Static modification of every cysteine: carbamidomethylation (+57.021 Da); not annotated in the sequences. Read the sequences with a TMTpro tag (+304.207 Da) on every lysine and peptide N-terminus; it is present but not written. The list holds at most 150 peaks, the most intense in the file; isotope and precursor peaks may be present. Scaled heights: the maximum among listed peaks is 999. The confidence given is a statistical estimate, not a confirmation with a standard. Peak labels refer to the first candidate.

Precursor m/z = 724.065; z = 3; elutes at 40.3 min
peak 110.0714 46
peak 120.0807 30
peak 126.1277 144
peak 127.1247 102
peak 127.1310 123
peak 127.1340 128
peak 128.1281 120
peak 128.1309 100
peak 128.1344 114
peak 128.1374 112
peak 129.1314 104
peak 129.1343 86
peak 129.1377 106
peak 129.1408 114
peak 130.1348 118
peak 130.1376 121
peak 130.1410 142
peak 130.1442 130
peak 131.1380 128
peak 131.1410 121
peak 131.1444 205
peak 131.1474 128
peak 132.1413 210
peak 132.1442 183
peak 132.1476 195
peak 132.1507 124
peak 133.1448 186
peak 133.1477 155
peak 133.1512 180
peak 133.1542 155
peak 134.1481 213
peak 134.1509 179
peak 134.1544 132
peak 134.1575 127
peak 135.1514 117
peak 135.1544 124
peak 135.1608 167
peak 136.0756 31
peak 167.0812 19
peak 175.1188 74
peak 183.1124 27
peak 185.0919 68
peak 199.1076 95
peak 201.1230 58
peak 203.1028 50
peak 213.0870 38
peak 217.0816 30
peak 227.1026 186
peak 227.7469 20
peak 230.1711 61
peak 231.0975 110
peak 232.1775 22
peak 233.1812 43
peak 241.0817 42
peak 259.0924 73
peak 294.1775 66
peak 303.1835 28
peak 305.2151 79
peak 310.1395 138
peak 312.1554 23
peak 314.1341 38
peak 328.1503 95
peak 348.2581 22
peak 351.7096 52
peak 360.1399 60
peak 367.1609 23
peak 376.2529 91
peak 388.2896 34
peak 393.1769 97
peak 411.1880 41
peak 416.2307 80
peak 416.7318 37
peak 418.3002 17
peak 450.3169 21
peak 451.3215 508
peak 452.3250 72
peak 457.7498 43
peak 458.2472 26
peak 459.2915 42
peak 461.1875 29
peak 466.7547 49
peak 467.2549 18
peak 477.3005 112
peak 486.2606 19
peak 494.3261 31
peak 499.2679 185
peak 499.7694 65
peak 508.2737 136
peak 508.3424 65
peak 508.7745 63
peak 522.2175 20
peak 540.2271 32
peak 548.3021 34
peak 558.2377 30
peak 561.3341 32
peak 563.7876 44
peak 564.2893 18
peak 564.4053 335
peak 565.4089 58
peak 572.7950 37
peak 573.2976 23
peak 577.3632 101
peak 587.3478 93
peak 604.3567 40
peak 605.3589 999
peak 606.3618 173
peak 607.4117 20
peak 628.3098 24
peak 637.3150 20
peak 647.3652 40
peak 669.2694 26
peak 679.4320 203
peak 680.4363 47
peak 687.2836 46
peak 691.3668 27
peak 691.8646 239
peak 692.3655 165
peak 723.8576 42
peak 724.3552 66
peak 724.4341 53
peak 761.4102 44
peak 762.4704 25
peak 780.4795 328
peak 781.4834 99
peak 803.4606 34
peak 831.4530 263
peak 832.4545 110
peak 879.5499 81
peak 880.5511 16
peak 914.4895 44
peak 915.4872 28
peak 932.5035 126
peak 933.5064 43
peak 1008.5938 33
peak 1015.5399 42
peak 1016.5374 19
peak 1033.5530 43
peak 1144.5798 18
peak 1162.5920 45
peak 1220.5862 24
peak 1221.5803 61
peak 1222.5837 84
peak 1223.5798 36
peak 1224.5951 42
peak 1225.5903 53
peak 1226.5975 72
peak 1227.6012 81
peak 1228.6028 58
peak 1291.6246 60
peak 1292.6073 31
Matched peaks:
605.3589 b3
451.3215 y1
564.4053 y2
780.4795 y4
831.4530 b5
134.1481 tag reporter
132.1413 tag reporter
131.1444 tag reporter
679.4320 y3
132.1476 tag reporter
133.1448 tag reporter
227.1026 int. PE
132.1442 tag reporter
133.1512 tag reporter
134.1509 tag reporter
606.3618 b3 13C
135.1608 tag reporter
133.1542 tag reporter
133.1477 tag reporter
126.1277 tag reporter
130.1410 tag reporter
310.1395 int. PET-H2O
134.1544 tag reporter
130.1442 tag reporter
131.1474 tag reporter
127.1340 tag reporter
131.1380 tag reporter
134.1575 tag reporter
932.5035 b6
132.1507 tag reporter
135.1544 tag reporter
127.1310 tag reporter
131.1410 tag reporter
130.1376 tag reporter
128.1281 tag reporter
130.1348 tag reporter
135.1514 tag reporter
129.1408 tag reporter
128.1344 tag reporter
477.3005 b2
128.1374 tag reporter
231.0975 int. ET
832.4545 b5 13C
129.1377 tag reporter
129.1314 tag reporter
127.1247 tag reporter
577.3632 a3
128.1309 tag reporter
781.4834 y4 13C
328.1503 int. PET
199.1076 int. PE-CO
587.3478 b3-H2O
376.2529 b1
129.1343 tag reporter
879.5499 y5
305.2151 whole tag
259.0924 int. EE
452.3250 y1 13C
185.0919 int. TT-H2O
360.1399 int. TEE
565.4089 y2 13C
201.1230 int. VT
203.1028 int. TT
680.4363 y3 13C
687.2836 int. PETTEE
1162.5920 b8
914.4895 b6-H2O
933.5064 b6 13C
1033.5530 b7
1015.5399 b7-H2O
241.0817 int. EE-H2O
459.2915 b2-H2O
213.0870 int. ET-H2O
803.4606 a5
1008.5938 y6
558.2377 int. PETTE
217.0816 int. TD
461.1875 int. ETTE
915.4872 b6-H2O 13C
183.1124 int. VT-H2O
762.4704 y4-H2O
348.2581 a1
1016.5374 b7-H2O 13C
1144.5798 b8-H2O
880.5511 y5 13C
Shortlist:
#1 ATQPETTEEVTDLK | 0.99
Matched intensity: 76% | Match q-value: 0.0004 | Protein match: Shootin-1 (SHTN1, A0MZ66) | Organism: Homo sapiens | Measured neutral mass: 2169.173 Da

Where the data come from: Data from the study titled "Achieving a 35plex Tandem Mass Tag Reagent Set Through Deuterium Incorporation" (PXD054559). The origin of the sample is Homo sapiens. Recorded for this sample: material: cells. Protease used: trypsin. Frag. method: HCD.